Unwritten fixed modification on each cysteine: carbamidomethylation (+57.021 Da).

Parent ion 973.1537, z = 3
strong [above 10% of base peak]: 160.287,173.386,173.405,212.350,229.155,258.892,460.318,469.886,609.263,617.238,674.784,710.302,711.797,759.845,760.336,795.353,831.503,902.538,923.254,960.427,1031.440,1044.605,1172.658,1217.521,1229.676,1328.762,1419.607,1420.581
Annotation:
229.155 y2-NH3
460.318 y4
831.503 y8
902.538 y9
1031.440 b10
1044.605 y11
1172.658 y12
1217.521 b11
1229.676 y13
1328.762 y14
1419.607 b13
Best candidate: VPSQ[+0.9840]AEMTDAWMAVAVGQAAASNAVTIVK (70%)

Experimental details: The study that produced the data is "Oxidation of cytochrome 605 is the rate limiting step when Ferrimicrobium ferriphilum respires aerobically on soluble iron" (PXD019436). The sample material stems from Ferrimicrobium acidiphilum DSM 19497. Sample conditions: run type: fraction series; strain: DSM 19497; material: cells; fraction: basic reverse phase fraction 02. The peptides result from digestion with trypsin. The mass spectrometer used was Orbitrap Fusion, with HCD as the fragmentation method.